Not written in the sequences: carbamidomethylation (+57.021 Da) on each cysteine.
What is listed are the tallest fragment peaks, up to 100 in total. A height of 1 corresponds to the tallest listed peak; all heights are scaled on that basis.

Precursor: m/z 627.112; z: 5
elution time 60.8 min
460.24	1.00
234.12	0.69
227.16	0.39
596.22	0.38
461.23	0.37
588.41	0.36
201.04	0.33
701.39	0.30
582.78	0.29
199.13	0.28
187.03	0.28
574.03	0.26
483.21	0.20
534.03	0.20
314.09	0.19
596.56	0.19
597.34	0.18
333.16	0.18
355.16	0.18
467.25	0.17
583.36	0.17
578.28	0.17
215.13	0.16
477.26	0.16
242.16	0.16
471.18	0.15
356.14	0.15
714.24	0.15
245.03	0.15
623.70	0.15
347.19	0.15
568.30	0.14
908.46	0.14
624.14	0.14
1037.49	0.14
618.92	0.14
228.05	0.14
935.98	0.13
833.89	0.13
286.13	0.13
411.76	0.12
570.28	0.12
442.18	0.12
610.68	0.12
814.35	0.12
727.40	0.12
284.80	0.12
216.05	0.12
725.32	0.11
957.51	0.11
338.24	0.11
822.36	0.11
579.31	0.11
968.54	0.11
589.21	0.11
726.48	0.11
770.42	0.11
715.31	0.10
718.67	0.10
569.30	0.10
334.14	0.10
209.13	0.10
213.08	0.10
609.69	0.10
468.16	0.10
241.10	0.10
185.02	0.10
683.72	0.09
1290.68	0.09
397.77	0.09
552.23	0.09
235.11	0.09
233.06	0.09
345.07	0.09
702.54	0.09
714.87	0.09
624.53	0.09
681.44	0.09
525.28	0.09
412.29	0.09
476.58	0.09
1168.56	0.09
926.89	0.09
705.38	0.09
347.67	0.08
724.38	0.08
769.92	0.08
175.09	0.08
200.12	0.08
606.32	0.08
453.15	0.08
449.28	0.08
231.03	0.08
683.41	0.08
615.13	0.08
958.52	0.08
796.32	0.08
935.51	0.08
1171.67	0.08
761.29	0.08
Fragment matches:
231.03 y4++
234.12 y2
242.16 b4-H3PO4++
286.13 b2
347.67 b5++ or b6-H3PO4++
411.76 b7-H3PO4++
442.18 y4-H2O
460.24 y4
461.23 y4 M+1
483.21 b4-H3PO4
525.28 b8++
534.03 b9-H3PO4++
570.28 y5-H2O
582.78 b9++
588.41 y5
589.21 y5 M+1
596.22 b5-H3PO4
618.92 b11-H3PO4++
701.39 y6
702.54 y6 M+1
796.32 y7-H2O
814.35 y7
822.36 b7-H3PO4
1290.68 y11
Leading candidate: ERKS[Phospho]LPEEDVAEIQHAEEFLIKPESK
Confidence in the match: good
Mods: phosphorylation on S4
Molecular formula: C134H216N35O49P
Matched intensity: 36%
Backbone bonds with an ion: 9 of 25
Protein: H/ACA ribonucleoprotein complex subunit DKC1 (DKC1, O60832)
Residues: 18-43
Neutral mass: 3130.524 Da
Order taken from the database: E1-R2, K3-E8, V10-H15, A16-F19, P23-E24, S25-K26

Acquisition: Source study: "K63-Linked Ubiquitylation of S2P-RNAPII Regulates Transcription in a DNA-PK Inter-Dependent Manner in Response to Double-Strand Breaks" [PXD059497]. The biological material was derived from Homo sapiens. Recorded for this sample: strain: U2OS; material: cell lysate immunoprecipitate; treatment: neocarzinostatin; time: 30 min; antibody: S2P-RNAPII; extract: immunoprecipitation, on-bead digestion. Cleaved with trypsin. Peptides were fragmented with HCD and the spectra were recorded on Orbitrap Fusion Lumos. Fragment masses are of low resolution, good to about 0.5 m/z.